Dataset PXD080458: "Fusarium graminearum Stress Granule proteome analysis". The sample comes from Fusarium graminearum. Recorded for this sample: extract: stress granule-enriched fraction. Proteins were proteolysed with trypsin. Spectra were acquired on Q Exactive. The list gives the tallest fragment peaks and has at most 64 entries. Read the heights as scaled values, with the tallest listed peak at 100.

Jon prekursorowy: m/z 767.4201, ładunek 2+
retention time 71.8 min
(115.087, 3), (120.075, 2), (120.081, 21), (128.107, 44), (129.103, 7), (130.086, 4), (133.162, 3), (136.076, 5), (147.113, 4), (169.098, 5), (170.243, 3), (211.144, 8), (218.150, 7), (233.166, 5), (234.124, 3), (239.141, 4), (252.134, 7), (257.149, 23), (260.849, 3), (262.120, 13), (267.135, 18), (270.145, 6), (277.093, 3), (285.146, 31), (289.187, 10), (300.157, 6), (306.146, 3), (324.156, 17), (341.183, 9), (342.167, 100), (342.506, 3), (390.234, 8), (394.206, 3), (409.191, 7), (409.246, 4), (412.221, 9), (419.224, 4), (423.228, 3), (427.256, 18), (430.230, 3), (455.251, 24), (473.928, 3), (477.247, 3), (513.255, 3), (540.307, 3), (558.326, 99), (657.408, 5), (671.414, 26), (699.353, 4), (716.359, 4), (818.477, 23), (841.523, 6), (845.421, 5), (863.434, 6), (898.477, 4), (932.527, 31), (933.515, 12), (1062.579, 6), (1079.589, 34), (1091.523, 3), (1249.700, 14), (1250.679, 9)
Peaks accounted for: 120.081 -> immonium F, 128.107 -> a1, 129.103 -> y1-H2O, 130.086 -> y1-NH3, 147.113 -> y1, 169.098 -> int PA, 211.144 -> int LP, 218.150 -> y2, 234.124 -> int FN-CO, 252.134 -> int PAT-H2O, 257.149 -> a2, 262.120 -> int FN, 267.135 -> b2-H2O, 270.145 -> int PAT, 285.146 -> b2, 289.187 -> y3, 300.157 -> int EGL, 324.156 -> b3-H2O, 341.183 -> int PATA, 342.167 -> b3, 390.234 -> y4, 409.191 -> int FNF, 412.221 -> int PATAA, 427.256 -> a4, 455.251 -> b4, 540.307 -> y10(2+), 558.326 -> y6, 671.414 -> y7, 716.359 -> b6, 818.477 -> y8, 845.421 -> b7-H2O, 863.434 -> b7, 932.527 -> y9, 1062.579 -> y10-NH3, 1079.589 -> y10, 1249.700 -> y12
Candidate sequences:
#1 (+42.01)-LEGLFNFLPATAAK | 85%
Elemental formula: C73H112N16O20 | Share of listed intensity explained: 86% | Bond coverage: 11 of 13 | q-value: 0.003 | Observed mass: 1532.826 Da